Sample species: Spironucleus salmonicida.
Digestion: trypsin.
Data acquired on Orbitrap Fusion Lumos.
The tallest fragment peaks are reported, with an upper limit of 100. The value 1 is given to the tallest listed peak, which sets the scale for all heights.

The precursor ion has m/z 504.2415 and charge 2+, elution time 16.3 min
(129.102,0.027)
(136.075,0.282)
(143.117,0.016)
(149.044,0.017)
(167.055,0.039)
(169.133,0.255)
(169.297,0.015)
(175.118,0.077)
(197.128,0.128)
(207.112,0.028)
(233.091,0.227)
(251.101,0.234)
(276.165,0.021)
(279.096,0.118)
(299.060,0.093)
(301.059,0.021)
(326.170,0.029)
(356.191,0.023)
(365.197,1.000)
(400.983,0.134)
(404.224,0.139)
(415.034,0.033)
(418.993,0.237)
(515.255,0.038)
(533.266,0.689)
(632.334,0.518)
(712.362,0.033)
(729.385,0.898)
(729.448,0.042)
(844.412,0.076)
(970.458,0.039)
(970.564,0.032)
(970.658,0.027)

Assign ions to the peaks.
y1 (175.118), y2 (276.165), y3 (404.224), y4 (533.266), y5 (632.334), y6 (729.385), y6^2 (365.197), y7 (844.412), b2 (279.096), y4-H2O (515.255), y6-NH3 (712.362), y6-H2O^2 (356.191), a2 (251.101), int(PV-CO) (169.133), int(PV) (197.128), int(PVE) (326.170), imm. Y (136.075)

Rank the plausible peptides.
YDPVEQTR
Estimated probability: 0.99